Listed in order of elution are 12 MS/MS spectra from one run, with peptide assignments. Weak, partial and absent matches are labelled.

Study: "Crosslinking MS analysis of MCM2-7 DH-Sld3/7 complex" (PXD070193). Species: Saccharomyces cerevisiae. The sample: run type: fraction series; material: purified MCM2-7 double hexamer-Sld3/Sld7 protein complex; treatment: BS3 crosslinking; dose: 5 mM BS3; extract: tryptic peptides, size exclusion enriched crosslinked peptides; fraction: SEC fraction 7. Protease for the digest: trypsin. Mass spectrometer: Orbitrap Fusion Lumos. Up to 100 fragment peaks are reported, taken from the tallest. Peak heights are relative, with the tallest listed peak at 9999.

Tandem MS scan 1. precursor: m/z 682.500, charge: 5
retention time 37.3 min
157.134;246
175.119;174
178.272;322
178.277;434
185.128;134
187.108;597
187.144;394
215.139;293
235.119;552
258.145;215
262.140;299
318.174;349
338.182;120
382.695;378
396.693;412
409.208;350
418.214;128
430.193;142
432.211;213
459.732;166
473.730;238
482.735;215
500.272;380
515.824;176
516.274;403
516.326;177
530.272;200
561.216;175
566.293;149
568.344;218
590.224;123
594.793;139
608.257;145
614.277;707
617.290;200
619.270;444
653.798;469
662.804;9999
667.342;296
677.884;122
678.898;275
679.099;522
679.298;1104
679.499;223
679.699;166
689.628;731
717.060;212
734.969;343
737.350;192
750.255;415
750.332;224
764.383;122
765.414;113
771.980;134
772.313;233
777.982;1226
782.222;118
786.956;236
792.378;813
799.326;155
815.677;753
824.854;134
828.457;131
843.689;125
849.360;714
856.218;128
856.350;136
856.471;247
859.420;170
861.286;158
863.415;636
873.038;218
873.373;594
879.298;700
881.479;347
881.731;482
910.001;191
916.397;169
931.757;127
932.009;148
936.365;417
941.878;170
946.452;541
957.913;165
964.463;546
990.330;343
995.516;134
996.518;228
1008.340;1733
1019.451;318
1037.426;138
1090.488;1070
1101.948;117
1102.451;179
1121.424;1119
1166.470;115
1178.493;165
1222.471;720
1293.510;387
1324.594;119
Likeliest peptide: LAK[Carboxymethyl]EYEATLEEC[Carbamidomethyl]C[Carbamidomethyl]AKDDPHAC[Carbamidomethyl]YSTVFDK
Match confidence: more likely than not, 70%
Runners-up: other - less likely, 30%
Fragment matches: 662.804 y11++, 777.982 y19+++, 679.298 prec-NH3^5 isotope, 1090.488 y9, 792.378 b6, 815.677 y20+++, 849.360 y21+++, 614.277 y10++, 863.415 b7, 873.373 y22+++ isotope, 235.119 internal-PH, 964.463 b8, 946.452 b8-H2O, 679.099 prec-NH3^5, 653.798 y11-H2O++, 396.693 b6++, 187.144 internal-TL-CO, 500.272 b4, 409.208 y3, 734.969 y18+++, 1019.451 y8, 262.140 y2, 215.139 internal-TL, 678.898 prec-H2O^5, 157.134 a2, 473.730 b8-H2O++, 679.499 prec-NH3^5 2nd isotope, 873.038 y22+++, 482.735 b8++, 258.145 internal-AK[Carboxymethyl], 432.211 b7++, 530.272 b9-H2O++, 1102.451 y18++ isotope, 859.420 y7, 679.699 prec-NH3^5 3rd isotope, 608.257 internal-K[Carboxymethyl]EYE, 430.193 internal-AKDD, 594.793 b10-H2O++, 1037.426 y17++, 185.128 b2, 764.383 a6, 1324.594 y11, 1101.948 y18++, 1166.470 y19++

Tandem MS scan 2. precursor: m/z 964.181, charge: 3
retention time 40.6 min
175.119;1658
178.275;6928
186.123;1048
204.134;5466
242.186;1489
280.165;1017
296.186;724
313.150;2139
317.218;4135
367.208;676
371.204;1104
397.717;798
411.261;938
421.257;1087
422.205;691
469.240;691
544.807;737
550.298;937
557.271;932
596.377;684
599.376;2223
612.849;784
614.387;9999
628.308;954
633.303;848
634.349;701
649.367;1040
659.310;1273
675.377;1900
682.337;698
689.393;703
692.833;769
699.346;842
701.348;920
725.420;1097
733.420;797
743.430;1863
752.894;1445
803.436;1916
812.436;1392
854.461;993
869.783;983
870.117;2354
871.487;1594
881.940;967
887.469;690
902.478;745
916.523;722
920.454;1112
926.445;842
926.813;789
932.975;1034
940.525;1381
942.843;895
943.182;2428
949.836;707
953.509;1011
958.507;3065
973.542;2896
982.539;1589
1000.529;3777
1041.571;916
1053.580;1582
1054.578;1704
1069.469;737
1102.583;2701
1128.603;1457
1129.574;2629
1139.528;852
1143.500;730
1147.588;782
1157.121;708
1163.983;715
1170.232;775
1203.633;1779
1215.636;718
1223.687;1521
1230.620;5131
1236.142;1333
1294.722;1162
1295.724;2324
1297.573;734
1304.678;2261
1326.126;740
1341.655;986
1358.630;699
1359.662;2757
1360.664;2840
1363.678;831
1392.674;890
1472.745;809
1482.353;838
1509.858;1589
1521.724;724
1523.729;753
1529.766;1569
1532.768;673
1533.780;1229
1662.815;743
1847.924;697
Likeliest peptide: VAIHEVM[Oxidation]EQQTVTIAK[Acetyl]AGIHTTLNAR selected as M+1
Match confidence: highly likely, 90%
Runners-up: none close
Formula: C124H209N37O40S
Monoisotopic mass: 2888.5178 Da
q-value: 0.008
Protein: DNA replication licensing factor MCM3 (MCM3, P24279)
Species: Saccharomyces cerevisiae
Fragment matches: 1295.724 y12 isotope, 675.377 y6, 1054.578 y10 isotope, 175.119 y1, 982.539 y9, 1053.580 y10, 1223.687 y11, 812.436 y7, 1294.722 y12, 421.257 b4, 649.367 b6, 550.298 b5, 1363.678 b12-H2O, 397.717 y7-H2O++, 682.337 b12-H2O++

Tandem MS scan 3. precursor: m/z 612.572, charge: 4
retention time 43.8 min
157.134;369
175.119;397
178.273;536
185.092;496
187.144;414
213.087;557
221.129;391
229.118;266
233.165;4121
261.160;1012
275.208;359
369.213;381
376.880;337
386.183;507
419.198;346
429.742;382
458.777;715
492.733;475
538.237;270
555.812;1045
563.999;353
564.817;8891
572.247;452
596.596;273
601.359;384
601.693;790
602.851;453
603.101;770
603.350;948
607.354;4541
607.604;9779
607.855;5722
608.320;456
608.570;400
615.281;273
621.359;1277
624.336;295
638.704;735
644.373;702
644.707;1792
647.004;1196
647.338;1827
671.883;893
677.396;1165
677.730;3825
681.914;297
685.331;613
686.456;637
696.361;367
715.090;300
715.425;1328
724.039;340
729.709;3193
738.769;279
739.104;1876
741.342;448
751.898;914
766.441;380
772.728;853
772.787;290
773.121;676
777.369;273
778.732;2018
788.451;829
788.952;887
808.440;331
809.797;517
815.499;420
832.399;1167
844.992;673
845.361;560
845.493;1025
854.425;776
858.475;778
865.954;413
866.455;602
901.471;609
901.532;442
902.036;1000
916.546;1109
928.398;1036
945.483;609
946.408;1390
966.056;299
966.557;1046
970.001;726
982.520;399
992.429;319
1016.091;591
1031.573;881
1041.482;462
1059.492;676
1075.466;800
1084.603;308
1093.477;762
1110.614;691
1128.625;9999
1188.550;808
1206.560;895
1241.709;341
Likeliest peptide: LFTFHADIC[Carbamidomethyl]TLPDTEK[Acetyl]QIKK
Match confidence: more likely than not, 65%
Runners-up: LFTFHADIC[Carbamidomethyl]TLPDTEKQIK[Acetyl]K - less likely, 10%; LFTFHADIC[Carbamidomethyl]TLPDTEKQIKK[Acetyl] - less likely, 5%
Protein: Albumin (ALB, P02769)
Species: Bos taurus
Fragment matches for the leading candidate: 1128.625 y9, 564.817 y9++, 233.165 a2, 729.709 y18+++, 778.732 y19+++, 647.338 y16+++ isotope, 621.359 y10++, 647.004 y16+++, 832.399 b7, 916.546 y7, 555.812 y9-H2O++, 261.160 b2, 751.898 y12++, 1206.560 b10, 671.883 y11++, 1031.573 y8, 1188.550 b10-H2O, 970.001 y16++, 458.777 y7++, 1110.614 y9-H2O, 686.456 y5, 901.471 y15++, 945.483 b8, 866.455 y14++ isotope, 213.087 internal-PD, 386.183 internal-TFH, 185.092 internal-PD-CO, 608.320 prec-NH3++++, 741.342 internal-PDTEK[Acetyl]Q, 815.499 y6, 865.954 y14++, 608.570 prec-NH3++++ isotope, 275.208 y2, 1241.709 y10, 376.880 y9+++, 808.440 y13++, 229.118 internal-DI

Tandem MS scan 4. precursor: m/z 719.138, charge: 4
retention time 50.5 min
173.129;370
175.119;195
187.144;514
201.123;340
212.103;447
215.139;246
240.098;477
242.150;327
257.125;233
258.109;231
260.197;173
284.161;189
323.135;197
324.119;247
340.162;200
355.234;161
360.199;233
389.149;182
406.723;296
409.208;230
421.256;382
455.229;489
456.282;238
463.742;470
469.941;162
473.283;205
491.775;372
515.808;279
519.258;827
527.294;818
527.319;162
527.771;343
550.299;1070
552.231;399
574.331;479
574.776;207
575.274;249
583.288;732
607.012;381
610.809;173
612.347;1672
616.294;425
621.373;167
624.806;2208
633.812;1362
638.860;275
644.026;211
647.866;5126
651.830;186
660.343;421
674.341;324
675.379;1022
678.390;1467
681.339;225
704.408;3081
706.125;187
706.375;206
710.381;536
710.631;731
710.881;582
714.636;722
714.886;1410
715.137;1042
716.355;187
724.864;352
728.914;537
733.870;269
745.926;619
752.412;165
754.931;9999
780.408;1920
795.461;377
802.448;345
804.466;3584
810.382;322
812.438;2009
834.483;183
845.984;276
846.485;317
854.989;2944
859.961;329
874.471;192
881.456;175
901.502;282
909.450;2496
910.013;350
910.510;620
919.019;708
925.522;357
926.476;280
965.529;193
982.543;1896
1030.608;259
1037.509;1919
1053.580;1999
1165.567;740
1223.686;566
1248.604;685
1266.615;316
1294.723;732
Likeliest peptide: VAIHEVMEQQTVTIAK[Acetyl]AGIHTTLNAR
Match confidence: highly likely, 90%
Runners-up: none close
Formula: C124H209N37O39S
Monoisotopic mass: 2872.5229 Da
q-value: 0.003
Protein: DNA replication licensing factor MCM3 (MCM3, P24279)
Species: Saccharomyces cerevisiae
Fragment matches: 754.931 y14++, 647.866 y12++, 804.466 y15++, 704.408 y13++, 854.989 y16++, 909.450 b8, 624.806 b11-H2O++, 812.438 y7, 1053.580 y10, 780.408 b7, 1037.509 b9, 982.543 y9, 612.347 y11++, 714.886 prec-NH3++++, 633.812 b11++, 550.299 b5, 715.137 prec-NH3++++ isotope, 675.379 y6, 519.258 b9++, 527.294 y10++, 1165.567 b10, 583.288 b10++, 1294.723 y12, 714.636 prec-H2O++++, 919.019 y17++, 1248.604 b11-H2O, 910.510 y17-NH3++, 745.926 y14-H2O++, 1223.686 y11, 187.144 internal-TI-CO, 455.229 b8++, 574.331 y5, 240.098 internal-EQ-H2O, 421.256 b4, 795.461 y15-H2O++, 491.775 y9++, 173.129 internal-TV-CO, 925.522 y8, 724.864 b13-H2O++, 910.013 y17-H2O++, 201.123 internal-TV, 242.150 internal-AK[Acetyl], 674.341 b12-H2O++, 846.485 y16-H2O++ isotope, 1266.615 b11, 406.723 y7++, 845.984 y16-H2O++, 638.860 y12-H2O++, 733.870 b13++, 575.274 b10-NH3++ isotope, 215.139 internal-TI, 456.282 internal-TIAK[Acetyl], 257.125 internal-QQ, 360.199 y3, 258.109 internal-EQ, 574.776 b10-NH3++, 473.283 y4, 340.162 internal-HTT, 175.119 y1, 389.149 internal-MEQ, 881.456 a8, 752.412 a7, 469.941 y13+++, 355.234 internal-IAK[Acetyl]

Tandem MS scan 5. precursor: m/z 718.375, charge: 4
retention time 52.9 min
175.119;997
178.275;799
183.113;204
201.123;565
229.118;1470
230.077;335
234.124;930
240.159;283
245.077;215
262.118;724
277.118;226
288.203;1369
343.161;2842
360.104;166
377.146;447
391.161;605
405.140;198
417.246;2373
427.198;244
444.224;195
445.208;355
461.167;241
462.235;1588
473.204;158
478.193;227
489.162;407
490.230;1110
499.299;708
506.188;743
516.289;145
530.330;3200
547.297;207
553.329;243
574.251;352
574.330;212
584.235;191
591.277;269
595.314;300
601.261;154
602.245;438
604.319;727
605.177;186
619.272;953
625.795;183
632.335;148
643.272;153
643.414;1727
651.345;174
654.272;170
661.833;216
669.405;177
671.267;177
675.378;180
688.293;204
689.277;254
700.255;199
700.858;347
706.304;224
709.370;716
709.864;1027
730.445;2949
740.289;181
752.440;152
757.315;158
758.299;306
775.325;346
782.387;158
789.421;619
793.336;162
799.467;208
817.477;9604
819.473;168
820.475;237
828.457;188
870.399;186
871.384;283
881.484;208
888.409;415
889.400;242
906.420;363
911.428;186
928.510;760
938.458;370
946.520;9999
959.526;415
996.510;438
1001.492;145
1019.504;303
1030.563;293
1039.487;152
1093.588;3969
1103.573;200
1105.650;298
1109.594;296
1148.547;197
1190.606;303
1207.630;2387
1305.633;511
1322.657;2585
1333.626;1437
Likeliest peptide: TAIHEVMEQQ[Deamidated]TISISK[Acetyl]AGINTTLNAR selected as M+1
Match confidence: more likely than not, 75%
Runners-up: TAIHEVMEQQTISISK[Acetyl]AGINTTLNAR selected as M+2 - less likely, 10%; other - less likely, 15%
Protein: DNA replication licensing factor MCM7 (MCM7, P38132)
Species: Saccharomyces cerevisiae
Fragment matches for the leading candidate: 175.119 y1, 789.421 y7, 959.526 y9, 1030.563 y10, 574.330 y5, 911.428 b8, 675.378 y6, 651.345 b6, 782.387 b7, 1039.487 b9

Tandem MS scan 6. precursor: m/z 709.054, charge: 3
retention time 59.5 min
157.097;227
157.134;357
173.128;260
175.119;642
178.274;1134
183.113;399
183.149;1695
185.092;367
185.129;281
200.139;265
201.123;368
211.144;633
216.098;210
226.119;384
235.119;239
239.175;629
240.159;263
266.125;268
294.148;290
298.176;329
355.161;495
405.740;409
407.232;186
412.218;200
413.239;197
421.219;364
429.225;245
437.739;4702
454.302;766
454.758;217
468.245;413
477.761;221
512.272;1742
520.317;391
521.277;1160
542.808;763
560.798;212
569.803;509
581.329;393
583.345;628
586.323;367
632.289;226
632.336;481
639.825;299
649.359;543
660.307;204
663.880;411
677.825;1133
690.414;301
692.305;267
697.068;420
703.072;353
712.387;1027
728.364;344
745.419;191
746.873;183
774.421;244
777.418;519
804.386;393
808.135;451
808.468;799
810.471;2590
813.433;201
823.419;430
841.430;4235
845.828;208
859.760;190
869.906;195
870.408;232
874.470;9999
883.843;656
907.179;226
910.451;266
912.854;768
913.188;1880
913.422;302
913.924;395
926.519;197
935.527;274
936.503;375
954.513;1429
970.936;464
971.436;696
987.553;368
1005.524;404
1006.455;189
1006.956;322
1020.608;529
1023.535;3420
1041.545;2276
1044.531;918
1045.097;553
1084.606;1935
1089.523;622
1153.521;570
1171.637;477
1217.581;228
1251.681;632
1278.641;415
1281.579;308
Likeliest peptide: no peptide assigned

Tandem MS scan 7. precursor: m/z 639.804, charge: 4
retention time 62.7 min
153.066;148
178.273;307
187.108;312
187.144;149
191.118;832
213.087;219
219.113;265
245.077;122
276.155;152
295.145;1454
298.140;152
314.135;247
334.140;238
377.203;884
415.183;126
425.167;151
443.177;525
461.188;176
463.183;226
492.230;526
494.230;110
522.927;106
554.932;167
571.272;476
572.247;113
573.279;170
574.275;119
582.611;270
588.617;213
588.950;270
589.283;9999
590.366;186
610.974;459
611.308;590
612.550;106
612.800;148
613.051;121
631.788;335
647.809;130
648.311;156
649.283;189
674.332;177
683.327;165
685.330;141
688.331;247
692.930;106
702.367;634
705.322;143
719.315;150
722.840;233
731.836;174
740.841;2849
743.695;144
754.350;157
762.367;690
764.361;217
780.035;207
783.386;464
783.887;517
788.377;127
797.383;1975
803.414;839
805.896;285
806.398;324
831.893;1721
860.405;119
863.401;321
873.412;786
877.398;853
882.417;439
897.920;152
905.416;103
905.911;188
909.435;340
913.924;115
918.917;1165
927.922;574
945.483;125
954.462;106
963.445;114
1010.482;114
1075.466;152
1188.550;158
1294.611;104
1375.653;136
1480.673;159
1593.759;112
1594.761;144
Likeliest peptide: AFDEK[Carboxymethyl]LFTFHADIC[Carbamidomethyl]TLPDTEK
Match confidence: more likely than not, 75%
Runners-up: other - less likely, 25%
Fragment matches: 589.283 y5, 740.841 b12++, 797.383 b13++, 295.145 y5++, 918.917 b15-H2O++, 377.203 y3, 877.398 b14++, 803.414 y7, 191.118 a2, 762.367 b6, 702.367 y6, 927.922 b15++, 492.230 y4, 443.177 internal-PDTE, 571.272 y5-H2O, 909.435 b7, 219.113 b2, 314.135 internal-PDT, 334.140 b3, 463.183 b4, 213.087 internal-PD, 780.035 y19+++, 649.283 b5, 731.836 b12-H2O++, 683.327 b11++, 1480.673 b12, 648.311 b10++ isotope, 897.920 y15++, 276.155 y2, 1594.761 b13 isotope, 647.809 b10++, 788.377 b13-H2O++, 245.077 internal-DE, 1010.482 b8, 963.445 y8, 1593.759 b13, 494.230 b12+++, 954.462 y16++, 1294.611 b10

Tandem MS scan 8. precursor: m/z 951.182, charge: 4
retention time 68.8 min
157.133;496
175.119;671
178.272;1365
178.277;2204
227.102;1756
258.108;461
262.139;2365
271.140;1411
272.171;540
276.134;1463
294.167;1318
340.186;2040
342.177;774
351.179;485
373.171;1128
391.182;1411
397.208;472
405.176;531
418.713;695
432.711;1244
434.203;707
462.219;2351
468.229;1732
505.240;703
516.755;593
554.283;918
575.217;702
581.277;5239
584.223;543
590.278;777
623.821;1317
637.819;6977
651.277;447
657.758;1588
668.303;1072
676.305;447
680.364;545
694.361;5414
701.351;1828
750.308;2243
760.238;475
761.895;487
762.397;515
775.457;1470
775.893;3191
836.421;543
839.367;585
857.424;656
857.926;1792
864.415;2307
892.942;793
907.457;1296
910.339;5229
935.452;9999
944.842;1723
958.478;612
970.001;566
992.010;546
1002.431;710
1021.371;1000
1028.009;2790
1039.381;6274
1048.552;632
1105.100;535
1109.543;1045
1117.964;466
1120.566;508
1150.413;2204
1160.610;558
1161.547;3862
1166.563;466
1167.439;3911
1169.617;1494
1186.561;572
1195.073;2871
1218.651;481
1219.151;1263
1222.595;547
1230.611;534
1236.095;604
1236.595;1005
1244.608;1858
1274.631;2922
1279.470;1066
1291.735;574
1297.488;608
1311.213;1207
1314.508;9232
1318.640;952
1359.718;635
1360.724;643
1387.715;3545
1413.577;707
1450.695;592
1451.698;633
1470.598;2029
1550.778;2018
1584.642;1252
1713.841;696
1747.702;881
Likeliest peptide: RHPYFYAPELLYYANK[Formyl]YNGVFQEC[Carbamidomethyl]C[Carbamidomethyl]QAEDK
Match confidence: highly likely, 90%
Runners-up: none close
Formula: C173H241N43O51S2
Monoisotopic mass: 3800.7028 Da
Protein: Albumin (ALB, P02769)
Species: Bos taurus
Fragment matches: 935.452 b7, 1314.508 y10, 637.819 b10++, 1039.381 y8, 694.361 b11++, 581.277 b9++, 910.339 y7, 1167.439 y9, 1161.547 b9, 1387.715 b11, 775.893 b12++, 1274.631 b10, 1195.073 b19++, 1028.009 b16++, 262.139 y2, 462.219 y4, 864.415 b6, 750.308 y6, 1150.413 y9-NH3, 340.186 internal-PEL, 1470.598 y12, 1550.778 b12, 1244.608 b20++, 701.351 b5, 227.102 internal-PE, 468.229 b7++, 657.758 y10++, 276.134 internal-FQ, 271.140 internal-NK[Formyl], 391.182 y3, 294.167 b2, 907.457 a7, 1584.642 y13, 432.711 b6++, 373.171 y3-H2O, 1109.543 b17++, 1236.595 b20-NH3++ isotope, 1021.371 y8-H2O, 554.283 b4, 1747.702 y14, 892.942 b14++, 590.278 y5, 342.177 b5-H2O++, 434.203 internal-NK[Formyl]Y, 1413.577 y11, 505.240 internal-YANK[Formyl], 575.217 y9-H2O++, 1713.841 b13, 857.424 b13++, 1360.724 a11 isotope, 1359.718 a11, 1297.488 y10-NH3, 1236.095 b20-NH3++, 516.755 b8++, 1186.561 b19-NH3++, 836.421 a6, 584.223 y9++, 405.176 internal-FQE, 351.179 b5++, 1117.964 y18-NH3++, 1166.563 b18++, 258.108 internal-QE

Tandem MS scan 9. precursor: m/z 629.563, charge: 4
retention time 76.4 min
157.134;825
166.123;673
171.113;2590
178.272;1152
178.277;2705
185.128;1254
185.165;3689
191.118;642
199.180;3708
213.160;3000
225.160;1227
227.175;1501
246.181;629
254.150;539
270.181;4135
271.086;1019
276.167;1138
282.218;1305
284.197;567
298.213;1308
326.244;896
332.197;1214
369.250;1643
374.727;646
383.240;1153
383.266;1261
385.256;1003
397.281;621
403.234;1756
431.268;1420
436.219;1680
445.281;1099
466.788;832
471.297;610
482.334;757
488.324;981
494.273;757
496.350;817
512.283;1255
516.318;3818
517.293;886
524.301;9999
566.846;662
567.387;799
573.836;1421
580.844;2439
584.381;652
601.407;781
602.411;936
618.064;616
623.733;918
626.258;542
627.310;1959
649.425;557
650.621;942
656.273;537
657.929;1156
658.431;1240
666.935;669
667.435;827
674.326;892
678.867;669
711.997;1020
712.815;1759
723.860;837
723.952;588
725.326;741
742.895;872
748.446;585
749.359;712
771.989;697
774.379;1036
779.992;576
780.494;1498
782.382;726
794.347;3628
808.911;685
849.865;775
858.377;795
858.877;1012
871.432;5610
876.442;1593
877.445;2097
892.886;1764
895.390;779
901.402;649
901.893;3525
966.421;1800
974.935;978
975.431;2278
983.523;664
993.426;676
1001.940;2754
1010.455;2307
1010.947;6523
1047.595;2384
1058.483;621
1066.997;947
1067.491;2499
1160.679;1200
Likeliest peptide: LVLIAFSQY[Phospho]LQQC[Carbamidomethyl]PFDEHVK
Match confidence: about even, 50%
Runners-up: LVLIAFS[Phospho]QYLQQC[Carbamidomethyl]PFDEHVK - about even, 40%
Protein: Albumin (ALB, P02769)
Species: Bos taurus
Fragment matches for the leading candidate: 871.432 y7, 185.165 a2, 213.160 b2, 627.310 y5, 436.219 y7++, 512.283 y4, 383.240 y3, 774.379 y6, 326.244 b3, 494.273 y4-H2O, 246.181 y2

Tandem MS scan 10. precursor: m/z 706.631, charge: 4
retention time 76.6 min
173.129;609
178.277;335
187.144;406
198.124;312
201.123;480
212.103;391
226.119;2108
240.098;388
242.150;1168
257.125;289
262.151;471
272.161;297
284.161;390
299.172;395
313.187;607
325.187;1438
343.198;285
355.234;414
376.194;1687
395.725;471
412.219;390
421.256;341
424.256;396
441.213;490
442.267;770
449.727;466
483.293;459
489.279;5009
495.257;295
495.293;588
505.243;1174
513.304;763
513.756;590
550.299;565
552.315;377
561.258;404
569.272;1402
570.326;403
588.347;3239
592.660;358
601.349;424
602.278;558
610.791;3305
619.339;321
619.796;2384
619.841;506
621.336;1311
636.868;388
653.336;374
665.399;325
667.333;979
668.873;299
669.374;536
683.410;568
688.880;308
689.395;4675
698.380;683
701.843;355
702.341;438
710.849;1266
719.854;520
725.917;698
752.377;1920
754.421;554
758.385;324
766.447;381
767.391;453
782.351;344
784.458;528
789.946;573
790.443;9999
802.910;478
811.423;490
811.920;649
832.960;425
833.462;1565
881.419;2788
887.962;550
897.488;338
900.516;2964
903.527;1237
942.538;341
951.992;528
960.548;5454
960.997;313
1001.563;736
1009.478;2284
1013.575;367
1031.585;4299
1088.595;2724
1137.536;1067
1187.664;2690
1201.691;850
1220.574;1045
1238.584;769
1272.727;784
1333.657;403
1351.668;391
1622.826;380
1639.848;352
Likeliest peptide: VAIHEAMEQQTISIAK[Acetyl]AGITTVLNSR
Match confidence: highly likely, 90%
Runners-up: none close
Formula: C121H207N35O40S
Monoisotopic mass: 2822.4960 Da
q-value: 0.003
Protein: Minichromosome maintenance protein 5 (MCM5, P29496)
Species: Saccharomyces cerevisiae
Fragment matches: 790.443 y7, 960.548 y9, 489.279 y4, 689.395 y6, 1031.585 y10, 610.791 b11-H2O++, 588.347 y5, 881.419 b8, 619.796 b11++, 1009.478 b9, 752.377 b7, 376.194 y3, 325.187 internal-QTI-H2O, 569.272 b10++, 621.336 b6, 710.849 b13-H2O++, 903.527 y8, 505.243 b9++, 242.150 internal-AK[Acetyl], 1137.536 b10, 1220.574 b11-H2O, 667.333 b12-H2O++, 1201.691 y11, 1272.727 y12, 442.267 internal-SIAK[Acetyl], 1238.584 b11, 811.920 b15++, 173.129 internal-IS-CO, 313.187 internal-AK[Acetyl]A, 550.299 b5, 887.962 b16-H2O++, 951.992 b18-H2O++, 784.458 y15-H2O++, 719.854 b13++, 441.213 b8++, 201.123 internal-IS, 802.910 b15-H2O++, 395.725 y7++, 262.151 y2, 767.391 b14-H2O++, 601.349 y11++, 355.234 internal-IAK[Acetyl], 1333.657 b12-H2O, 299.172 internal-K[Acetyl]AG, 1351.668 b12, 636.868 y12++, 1622.826 b15, 1013.575 y10-H2O, 942.538 y9-H2O, 421.256 b4, 960.997 b18++, 272.161 internal-SIA, 257.125 internal-QQ, 343.198 internal-QTI

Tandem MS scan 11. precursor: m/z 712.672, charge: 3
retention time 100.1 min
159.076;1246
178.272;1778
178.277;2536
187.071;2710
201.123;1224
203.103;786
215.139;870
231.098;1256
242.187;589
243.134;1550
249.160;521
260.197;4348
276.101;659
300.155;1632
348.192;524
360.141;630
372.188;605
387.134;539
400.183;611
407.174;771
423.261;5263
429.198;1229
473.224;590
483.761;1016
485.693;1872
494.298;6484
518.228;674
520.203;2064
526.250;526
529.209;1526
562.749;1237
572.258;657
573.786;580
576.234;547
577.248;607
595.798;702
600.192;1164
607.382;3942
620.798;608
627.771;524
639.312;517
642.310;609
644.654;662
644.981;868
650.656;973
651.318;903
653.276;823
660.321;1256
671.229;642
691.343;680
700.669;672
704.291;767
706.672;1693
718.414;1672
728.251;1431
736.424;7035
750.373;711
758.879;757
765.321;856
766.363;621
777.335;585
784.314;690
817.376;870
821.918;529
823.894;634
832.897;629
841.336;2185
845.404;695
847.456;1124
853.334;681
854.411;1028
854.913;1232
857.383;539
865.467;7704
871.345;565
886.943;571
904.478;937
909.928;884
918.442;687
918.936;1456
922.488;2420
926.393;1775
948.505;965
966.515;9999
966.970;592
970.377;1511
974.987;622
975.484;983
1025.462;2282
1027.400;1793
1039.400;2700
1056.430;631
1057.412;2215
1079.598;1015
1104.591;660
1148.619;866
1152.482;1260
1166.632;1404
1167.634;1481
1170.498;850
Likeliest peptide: ADLEM[Oxidation]QIESLTEELAYLK plus an aluminium ion in place of three protons (+23.958 Da), site not determined
Match confidence: highly likely, 90%
Runners-up: none close
Protein: Keratin, type I cytoskeletal 10 (KRT10, P13645)
Species: Homo sapiens
Fragment matches: 966.515 y8, 865.467 y7, 736.424 y6, 494.298 y4, 423.261 y3, 260.197 y2, 607.382 y5, 187.071 b2, 1039.400 b9-H2O, 1057.412 b9, 706.672 prec-H2O+++, 718.414 y6-H2O, 300.155 b3, 243.134 internal-LE, 970.377 b8, 1167.634 y10 isotope, 918.936 y15++, 1166.632 y10, 1152.482 b10-H2O, 231.098 internal-TE, 660.321 y11++, 159.076 a2, 854.913 y14++ isotope, 429.198 b4, 201.123 internal-SL, 847.456 y7-H2O, 854.411 y14++, 483.761 y8++, 1079.598 y9, 948.505 y8-H2O, 651.318 y11-H2O++, 909.928 y15-H2O++, 215.139 internal-LT, 817.376 b7, 1148.619 y10-H2O, 1170.498 b10, 203.103 internal-TE-CO, 704.291 b6, 845.404 y14-H2O++, 691.343 prec-CH4SO+++, 518.228 internal-LEM[Oxidation]Q, 276.101 internal-M[Oxidation]Q, 360.141 internal-TEE, 473.224 internal-LTEE, 242.187 y2-H2O, 576.234 b5, 348.192 internal-LAY

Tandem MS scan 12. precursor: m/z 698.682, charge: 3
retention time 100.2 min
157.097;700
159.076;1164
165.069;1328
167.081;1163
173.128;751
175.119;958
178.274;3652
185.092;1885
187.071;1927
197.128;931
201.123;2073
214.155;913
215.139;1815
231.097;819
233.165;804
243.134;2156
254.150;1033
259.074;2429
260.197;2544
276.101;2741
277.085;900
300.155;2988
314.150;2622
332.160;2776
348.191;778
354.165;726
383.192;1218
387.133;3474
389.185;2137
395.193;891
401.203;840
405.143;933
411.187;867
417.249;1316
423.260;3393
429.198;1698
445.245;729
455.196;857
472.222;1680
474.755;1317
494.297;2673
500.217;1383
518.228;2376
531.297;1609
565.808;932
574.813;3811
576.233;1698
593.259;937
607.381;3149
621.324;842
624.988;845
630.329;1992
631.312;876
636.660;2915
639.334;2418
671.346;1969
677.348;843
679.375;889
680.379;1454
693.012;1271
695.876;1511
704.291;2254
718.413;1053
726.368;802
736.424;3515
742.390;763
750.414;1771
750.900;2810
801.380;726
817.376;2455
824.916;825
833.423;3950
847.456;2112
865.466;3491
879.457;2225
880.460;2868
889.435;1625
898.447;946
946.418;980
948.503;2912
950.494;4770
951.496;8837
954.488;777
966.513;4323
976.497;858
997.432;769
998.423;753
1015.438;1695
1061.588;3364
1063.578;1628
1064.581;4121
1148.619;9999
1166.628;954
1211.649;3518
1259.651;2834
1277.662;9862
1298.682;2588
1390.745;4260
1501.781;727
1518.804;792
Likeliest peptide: ADLEM[Oxidation]QIES[Dehydrated]LTEELAYLK
Match confidence: more likely than not, 70%
Runners-up: ADLEM[Oxidation]QIESLT[Dehydrated]EELAYLK - less likely, 15%; other - less likely, 15%
Protein: Keratin, type I cytoskeletal 10 (KRT10, P13645)
Species: Homo sapiens
Fragment matches for the leading candidate: 1148.619 y10, 1277.662 y11, 966.513 y8, 1390.745 y12, 833.423 y14++, 574.813 y10++, 736.424 y6, 865.466 y7, 387.133 internal-EM[Oxidation]Q-H2O, 423.260 y3, 1061.588 y9-H2O, 607.381 y5, 300.155 b3, 636.660 y16+++, 948.503 y8-H2O, 1259.651 y11-H2O, 750.900 y13-H2O++, 276.101 internal-M[Oxidation]Q, 494.297 y4, 260.197 y2, 817.376 b7, 259.074 internal-EM[Oxidation]-H2O, 639.334 y11++, 518.228 internal-LEM[Oxidation]Q, 704.291 b6, 243.134 internal-LE, 389.185 internal-M[Oxidation]QI, 847.456 y7-H2O, 630.329 y11-H2O++, 187.071 b2, 215.139 internal-LT, 429.198 b4, 576.233 b5, 1015.438 b9, 889.435 y15-NH3++, 531.297 y9-H2O++, 695.876 y12++, 474.755 y8-H2O++, 693.012 prec-NH3+++, 159.076 a2, 718.413 y6-H2O, 946.418 b8, 405.143 internal-EM[Oxidation]Q, 565.808 y10-H2O++, 197.128 internal-LT-H2O, 277.085 internal-EM[Oxidation], 411.187 b4-H2O, 677.348 prec-CH4SO+++, 401.203 a4, 824.916 y14-NH3++, 231.097 internal-TE, 1518.804 y13, 348.191 internal-LAY, 954.488 y16++, 997.432 b9-H2O, 1501.781 y13-NH3